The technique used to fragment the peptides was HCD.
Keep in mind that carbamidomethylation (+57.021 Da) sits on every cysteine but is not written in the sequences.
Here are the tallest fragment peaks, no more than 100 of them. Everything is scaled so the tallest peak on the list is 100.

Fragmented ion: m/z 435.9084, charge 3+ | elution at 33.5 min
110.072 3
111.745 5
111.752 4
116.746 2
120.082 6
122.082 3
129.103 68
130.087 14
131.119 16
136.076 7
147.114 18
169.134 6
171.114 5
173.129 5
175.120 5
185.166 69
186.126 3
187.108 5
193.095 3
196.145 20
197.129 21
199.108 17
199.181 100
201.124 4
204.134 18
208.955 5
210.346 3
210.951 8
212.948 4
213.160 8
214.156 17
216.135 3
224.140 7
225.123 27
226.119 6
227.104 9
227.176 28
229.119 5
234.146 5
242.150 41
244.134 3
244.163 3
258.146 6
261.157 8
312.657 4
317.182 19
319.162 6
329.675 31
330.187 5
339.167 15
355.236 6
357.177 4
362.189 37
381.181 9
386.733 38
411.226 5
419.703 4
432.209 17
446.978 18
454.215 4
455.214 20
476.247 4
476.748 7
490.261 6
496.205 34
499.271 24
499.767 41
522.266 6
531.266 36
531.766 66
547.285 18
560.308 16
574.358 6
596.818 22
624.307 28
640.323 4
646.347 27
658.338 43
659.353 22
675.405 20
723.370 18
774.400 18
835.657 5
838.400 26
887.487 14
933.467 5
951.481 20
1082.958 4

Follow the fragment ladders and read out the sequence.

Precursor m/z 435.9084 at 3+ works out to 1304.703 Da neutral mass.

The y-ion series, read from the C-terminus, with a start of 19.018 (water plus a proton):
y1 147.114: +128.096 = K
y2 234.146: +87.032 = S
y3 381.181: +147.035 = M(+15.99)
y4 496.205: +115.024 = D
y5 624.307: +128.102 = K
y6 723.370: +99.063 = V
y7 838.400: +115.030 = D
y8 951.481: +113.081 = L/I
From the last y ion up to MH+: 354.23 = a gap (residues unknown)

b ions in order from the N-terminus, measured from a proton (1.007):
b2 227.176: +226.169 = maybe L/I + L/I
b3 355.236: +128.060 = Q

Reading, N- to C-terminus: [226.169 Da]QLDVKDM(+15.99)SK (unresolved stretches are given as masses). Read L as L or I.

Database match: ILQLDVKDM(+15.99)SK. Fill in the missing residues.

226.169 Da is IL, whose residues add up to 226.168.
Total: 1304.701 Da calculated, 1304.703 Da from the precursor.

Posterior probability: 99%
Ion assignments: 147.114 = y1, 234.146 = y2, 381.181 = y3, 496.205 = y4, 624.307 = y5, 312.657 = y5++, 723.370 = y6, 362.189 = y6++, 838.400 = y7, 419.703 = y7++, 951.481 = y8, 476.247 = y8++, 596.818 = y10++, 227.176 = b2, 355.236 = b3, 129.103 = y1-H2O, 130.087 = y1-NH3, 216.135 = y2-H2O, 317.182 = y3-CH4SO, 432.209 = y4-CH4SO, 560.308 = y5-CH4SO, 774.400 = y7-CH4SO, 887.487 = y8-CH4SO, 933.467 = y8-H2O, 531.266 = y9-H2O++, 531.766 = y9-NH3++, 199.181 = a2, 357.177 = int(QLD)